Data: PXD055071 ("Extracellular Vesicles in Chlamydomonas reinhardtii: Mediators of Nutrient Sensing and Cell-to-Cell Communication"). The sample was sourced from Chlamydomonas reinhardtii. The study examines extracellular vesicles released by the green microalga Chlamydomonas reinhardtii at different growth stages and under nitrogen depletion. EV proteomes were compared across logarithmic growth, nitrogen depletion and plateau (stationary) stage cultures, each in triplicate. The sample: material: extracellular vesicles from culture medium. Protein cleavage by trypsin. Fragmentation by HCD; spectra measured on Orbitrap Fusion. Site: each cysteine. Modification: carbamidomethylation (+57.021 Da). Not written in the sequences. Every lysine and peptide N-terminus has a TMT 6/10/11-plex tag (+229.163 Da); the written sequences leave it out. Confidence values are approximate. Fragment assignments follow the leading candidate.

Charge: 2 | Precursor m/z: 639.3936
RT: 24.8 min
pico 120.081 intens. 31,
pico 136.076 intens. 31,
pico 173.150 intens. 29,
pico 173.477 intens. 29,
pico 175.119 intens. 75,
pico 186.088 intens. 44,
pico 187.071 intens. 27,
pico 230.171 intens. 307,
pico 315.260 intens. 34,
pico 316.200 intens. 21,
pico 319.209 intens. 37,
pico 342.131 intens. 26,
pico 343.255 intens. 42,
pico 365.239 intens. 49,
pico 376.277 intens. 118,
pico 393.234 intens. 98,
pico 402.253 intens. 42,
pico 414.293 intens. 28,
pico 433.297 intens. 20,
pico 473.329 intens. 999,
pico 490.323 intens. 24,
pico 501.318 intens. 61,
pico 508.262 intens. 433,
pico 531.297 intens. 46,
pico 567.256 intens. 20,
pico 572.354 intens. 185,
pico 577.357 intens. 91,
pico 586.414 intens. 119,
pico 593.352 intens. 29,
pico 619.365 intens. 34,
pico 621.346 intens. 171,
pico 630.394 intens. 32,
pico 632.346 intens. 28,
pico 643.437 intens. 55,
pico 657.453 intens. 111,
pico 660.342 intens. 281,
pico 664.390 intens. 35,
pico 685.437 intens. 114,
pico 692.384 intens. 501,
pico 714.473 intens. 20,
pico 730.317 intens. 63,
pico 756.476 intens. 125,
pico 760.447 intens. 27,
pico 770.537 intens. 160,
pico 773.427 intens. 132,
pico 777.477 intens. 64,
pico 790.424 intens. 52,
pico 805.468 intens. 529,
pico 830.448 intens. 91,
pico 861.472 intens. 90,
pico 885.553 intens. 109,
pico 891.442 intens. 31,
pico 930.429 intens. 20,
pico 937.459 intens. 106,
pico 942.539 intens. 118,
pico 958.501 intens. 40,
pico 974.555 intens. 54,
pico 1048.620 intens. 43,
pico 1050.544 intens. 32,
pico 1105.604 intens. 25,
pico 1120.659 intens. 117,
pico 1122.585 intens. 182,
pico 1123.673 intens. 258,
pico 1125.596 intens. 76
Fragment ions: 376.277 y1 | 473.329 y2 | 586.414 y3 | 657.453 y4 | 770.537 y5 | 393.234 b1 | 508.262 b2 | 621.346 b3 | 692.384 b4 | 805.468 b5 | 365.239 a1 | 593.352 a3 | 664.390 a4 | 777.477 a5 | 630.394 precursor-H2O²⁺ | 136.076 Imm-Y | 230.171 intact tag
Matches: {"YDLAIPK": "fairly high, 90%"}
PTMs: only the fixed ones
Elemental formula: C55[13C]8H102N10[15N]2O15
Share of listed intensity explained: 54%
Cleavages seen: 6 of 6
Organism: Chlamydomonas reinhardtii
Observed mass: 1276.773 Da
Residues the ladder does not order: none
Probable co-eluting peptide: ALYPEDASIYDNYR, charge 3, m/z 640.32; its peaks: 175.119 y1 | 414.293 b2 | 567.256 y4 | 577.357 b3 | 730.317 y5 | 930.429 y7